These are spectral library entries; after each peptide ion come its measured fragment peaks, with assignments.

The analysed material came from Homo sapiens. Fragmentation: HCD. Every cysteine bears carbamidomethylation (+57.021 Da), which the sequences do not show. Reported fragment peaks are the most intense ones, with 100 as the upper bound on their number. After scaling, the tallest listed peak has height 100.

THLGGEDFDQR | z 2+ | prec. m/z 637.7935
(110.0719 2)(immonium H) (159.5093 2) (166.0617 4) (167.0930 6) (175.1191 6)(y1) (178.0615 1) (195.0884 16) (200.2935 1)
(204.0769 1) (211.1192 6)(a2) (221.1028 2)(b2-H2O) (222.0878 11) (239.1146 100)(b2) (244.1296 1) (251.1514 1)(internal HL) (273.0288 1)
(286.1512 1)(y2-NH3) (303.1786 58)(y2) (313.0245 1) (327.1288 1) (332.1603 1) (334.1882 2)(b3-H2O) (352.1560 2) (352.1986 51)(b3)
(398.1605 2) (409.2203 6)(b4) (522.7628 2) (534.2834 2) (565.2791 8)(y4) (587.2708 16)(y10²⁺) (591.3033 2) (592.7610 1)
(595.2838 1)(b6) (596.2944 1) (611.2689 7) (611.7722 9) (616.2869 1) (619.2733 2) (619.7861 3) (620.2745 5)
(623.6634 2) (627.8064 5) (628.2810 8) (628.7882 19)(p-H2O²⁺) (630.6624 3) (631.0015 5) (680.3015 5)(y5) (710.3157 4)(b7)
(809.3586 1) (827.3544 2) (827.8396 1) (859.4510 2) (866.3704 9)(y7) (894.4341 5) (895.4338 6) (923.3871 73)(y8)
(972.4078 25)(b9) (1036.4724 85)(y9)
Probability: 0.99

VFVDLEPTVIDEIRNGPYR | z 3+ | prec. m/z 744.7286
(120.0807 50)(immonium F) (129.1021 5) (132.5156 2) (133.9820 2) (136.0755 5)(immonium Y) (138.9192 2) (148.8064 2) (170.7861 2)
(172.8341 2) (175.1195 9)(y1) (190.5277 2) (190.8299 2) (199.1073 4)(internal PT) (199.4557 2) (201.1235 8)(internal TV) (211.9077 2)
(212.8185 2) (213.8759 2) (215.1031 2)(internal VD) (219.1493 68)(a2) (221.2755 2) (222.6072 2) (227.1386 2) (229.1180 8)(internal DL)
(243.0043 2) (243.1335 6)(internal LE) (247.1441 49)(b2) (249.8269 2) (280.1652 5)(internal PTV-H2O) (286.8853 2) (293.5937 2) (296.4539 2)
(298.1755 4)(internal PTV) (312.4969 2) (328.1863 8)(internal VDL) (362.1713 12)(internal FVD) (366.3095 2) (372.4787 2) (376.2441 2) (401.5910 2)
(409.0033 2) (435.2380 2)(y3) (438.2450 6)(y7²⁺) (447.2594 2) (457.2282 5)(internal VDLE) (461.2381 4)(b4) (475.2553 2)(internal FVDL) (492.2547 4)(y4)
(502.7671 19)(y8²⁺) (507.4944 2) (526.2877 4)(internal PTVID) (550.1752 2) (583.2427 2) (652.2726 2) (666.8567 7) (689.8308 2)
(696.6082 2) (716.8821 5)(y12²⁺) (738.2842 2) (756.4049 4)(y13-H2O²⁺) (756.8965 6)(y13-NH3²⁺) (765.4072 100)(y13²⁺) (820.9227 10)(y14-H2O²⁺) (829.9305 26)(y14²⁺)
(858.4543 4)(y7-NH3) (869.8147 3) (875.4229 4) (876.4240 5) (877.9591 4)(y15-NH3²⁺) (886.4708 48)(y15²⁺) (935.4747 6)(y16-NH3²⁺) (943.9847 51)(y16²⁺)
(974.4828 3) (985.0096 3)(y17-NH3²⁺) (987.5032 4)(y8-NH3) (993.5187 57)(y17²⁺) (1004.5231 3)(y8) (1021.9251 2) (1028.4510 2) (1067.0487 6)(y18²⁺)
(1096.6908 2) (1101.7716 3) (1102.5299 8)(y9-NH3) (1119.5519 3)(y9) (1148.3977 4) (1194.5027 3) (1211.7174 2) (1215.6101 7)(y10-NH3)
(1265.9071 2) (1314.6719 4)(y11-NH3) (1373.7062 5) (1415.7268 4)(y12-NH3) (1428.1779 4) (1469.7668 4) (1512.7850 9)(y13-NH3) (1529.8094 4)(y13)
(1588.2552 2) (1681.8041 3) (1844.2126 2) (1906.9707 3)
Probability: 0.99

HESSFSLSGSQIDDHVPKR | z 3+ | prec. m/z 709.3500
(110.0714 79)(immonium H) (120.0807 48)(immonium F) (120.0872 4) (123.6746 3) (129.0656 4) (129.1022 50) (130.0856 4) (134.0947 4)
(136.0748 6) (147.1118 7) (167.4649 4) (173.1275 9)(internal SL-CO) (175.1184 58)(y1) (182.4904 4) (185.1639 11) (187.1405 4)
(194.0927 4) (198.0861 5)(internal SQ-H2O) (201.1231 9)(internal SL) (207.1126 7) (213.1582 9) (214.0815 6) (215.1386 9) (216.0975 7)(internal SQ)
(226.1536 5)(internal PK) (237.1342 8)(internal HV) (239.1130 10)(a2) (243.1324 8) (249.0959 8)(b2-H2O) (252.1080 10) (267.1080 34)(b2) (283.1375 7)
(288.1542 6)(internal SLS) (315.1617 6) (342.1374 6) (352.1608 5)(internal DHV) (360.1505 8)(internal SGSQ) (367.2113 6)(y6-H2O²⁺) (375.7433 5) (376.2104 6)(y6²⁺)
(394.6805 7)(b7²⁺) (400.2655 100)(y3) (423.1597 7)(b4-H2O) (429.2446 74) (436.2661 8) (452.1816 6) (463.7020 9) (464.2622 9)
(467.1839 9)(internal DDHV) (490.7643 10) (495.2188 11) (499.3324 20)(y4) (545.7869 6)(y9-NH3²⁺) (546.2850 10) (565.2482 7)(b11-H2O²⁺) (586.2846 12)
(592.2415 8) (597.8159 9)(y10²⁺) (603.3078 50) (610.2599 7) (617.3158 7)(y11-H2O²⁺) (626.3294 41)(y11²⁺) (636.3914 35)(y5) (651.2704 10)
(657.2598 7)(b6-H2O) (660.8366 9)(y12-H2O²⁺) (669.8381 67)(y12²⁺) (671.3566 7) (673.3720 7) (675.2739 7)(b6) (680.3316 7) (690.3314 10)
(692.3523 8) (700.8616 22) (701.3698 38) (703.6841 10) (704.3408 10) (726.3820 12)(y13²⁺) (751.4259 9)(y6) (761.3915 8)(y14-NH3²⁺)
(769.8953 7)(y14²⁺) (785.4971 10) (807.4305 39) (816.3489 7) (866.4404 44)(y7) (885.3784 13) (886.3683 7) (903.3837 22)
(913.4376 33) (915.4869 26) (930.4694 7)(y17²⁺) (930.9441 12) (931.4595 12) (954.4993 60) (979.5225 23)(y8) (1091.5532 12)
(1092.5623 21) (1243.6410 9) (1251.6375 11)(y11) (2058.4792 8)
Probability: 0.90

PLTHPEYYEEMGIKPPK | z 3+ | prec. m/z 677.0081
(101.0715 6) (102.0556 21)(immonium E) (104.0534 23)(immonium M) (110.0719 35)(immonium H) (120.0813 46) (129.1026 49)(y1-H2O) (130.0864 13)(y1-NH3) (136.0760 63)(immonium Y)
(143.1183 16) (147.1130 31)(y1) (158.0927 5) (159.0918 6) (169.1339 7) (171.1131 7)(y3²⁺) (173.1290 11) (175.1193 29)
(183.1133 17) (183.1495 27)(a2) (185.1652 9) (199.1080 6)(internal PE-CO) (199.1806 6) (200.1397 9) (201.1236 16) (211.1444 22)(b2)
(213.1237 4) (213.1601 6) (215.1392 5)(internal LT) (226.1554 7)(y2-H2O) (227.1027 6)(internal PE) (228.1351 9) (229.1185 4) (235.1443 5)
(239.1141 10)(internal TH) (244.1661 24)(y2) (251.1509 5) (254.1503 12) (258.1453 6) (259.0931 6)(internal EE) (260.1976 6) (272.1593 4)
(293.1139 6)(internal EY) (294.1813 5)(b3-H2O) (305.1819 10) (312.1917 5)(b3) (321.1269 8) (321.1564 7) (323.2086 11)(y3-H2O) (338.1793 15)(b6²⁺)
(339.2397 3)(internal IKP) (341.2189 100)(y3) (357.2500 85) (380.1926 6) (385.7344 6)(y7²⁺) (390.1658 8)(internal PEY) (405.7109 7) (418.1794 11)
(419.7084 17)(b7²⁺) (421.2570 9)(a4) (423.2357 6) (431.2390 6)(b4-H2O) (437.2513 27) (441.2490 3)(y8-H2O²⁺) (449.2512 16)(b4) (469.3137 17)(y4)
(472.1539 5) (487.2425 11) (501.2408 7)(b8²⁺) (504.3184 20) (537.6086 5) (538.2615 6) (552.2736 5) (565.7631 8)(b9²⁺)
(607.3575 7) (630.2831 9)(b10²⁺) (639.3154 13) (639.4194 38)(y6) (649.2966 9) (659.3558 6) (667.3561 6) (675.3427 10)(b6)
(714.2796 5) (717.8407 4) (727.4121 8) (770.4598 21)(y7) (790.8892 13)(y13²⁺) (810.4184 6)(a7) (811.3135 5)(internal PEYYEE) (838.4114 19)(b7)
(859.4223 6)(y14²⁺) (899.5061 12)(y8) (934.3687 9) (1001.4725 14)(b8) (1022.5253 7) (1028.5459 8)(y9) (1124.5948 5) (1130.5220 15)(b9)
(1135.6051 6) (1259.5612 17)(b10) (1448.6213 5) (1581.7671 5)
Probability: 0.99